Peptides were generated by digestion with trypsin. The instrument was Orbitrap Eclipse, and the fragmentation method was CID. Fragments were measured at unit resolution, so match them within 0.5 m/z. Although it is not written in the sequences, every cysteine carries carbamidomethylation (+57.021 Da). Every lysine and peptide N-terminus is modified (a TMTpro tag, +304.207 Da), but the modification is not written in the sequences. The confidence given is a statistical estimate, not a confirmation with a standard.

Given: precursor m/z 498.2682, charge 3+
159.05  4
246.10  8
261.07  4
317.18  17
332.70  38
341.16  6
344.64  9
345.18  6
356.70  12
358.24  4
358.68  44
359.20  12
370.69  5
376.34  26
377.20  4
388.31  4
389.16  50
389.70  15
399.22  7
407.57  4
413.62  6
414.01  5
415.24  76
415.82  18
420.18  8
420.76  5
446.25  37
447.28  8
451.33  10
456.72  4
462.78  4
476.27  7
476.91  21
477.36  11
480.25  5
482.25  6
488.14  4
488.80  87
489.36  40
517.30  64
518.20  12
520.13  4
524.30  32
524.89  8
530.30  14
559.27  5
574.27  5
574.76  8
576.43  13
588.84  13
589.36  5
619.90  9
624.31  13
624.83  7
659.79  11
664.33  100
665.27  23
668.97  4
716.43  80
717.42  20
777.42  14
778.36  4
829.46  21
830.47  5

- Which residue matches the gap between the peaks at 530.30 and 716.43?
  Between the peaks lies a gap of 186.13, matching tryptophan (W), for which the residue mass is 186.08.

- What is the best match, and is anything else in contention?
  APGWIM[Oxidation]AEAAR
Estimated probability: 99%

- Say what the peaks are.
  - y2, 246.10
- y3, 317.18
- y4, 446.25
- y5, 517.30
- y6, 664.33
- y6++, 332.70
- y7, 777.42
- y7++, 389.16
- y8++, 482.25
- y10++, 559.27
- b1, 376.34
- b3, 530.30
- b4, 716.43
- b4++, 358.68
- b5, 829.46
- b5++, 415.24
- b6++, 488.80
- b7++, 524.30
- b8++, 588.84
- b9++, 624.31
- b10++, 659.79
- b1 iso1, 377.20
- y4 iso1, 447.28
- y5 iso1, 518.20
- y6 iso1, 665.27
- b4 iso1, 717.42
- y7 iso1, 778.36
- b5 iso1, 830.47

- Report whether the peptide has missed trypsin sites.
  No site was missed.

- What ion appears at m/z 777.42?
  You are looking at y7 at m/z 777.42, which corresponds to the last 7 residues (IMAEAAR), charge 1+.

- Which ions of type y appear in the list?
  y2, y3, y4, y5, y6, y7, y8 and y10.

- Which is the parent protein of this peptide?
  TolB protein (KY5_0227c, A0A291Q171), residues 803 to 813.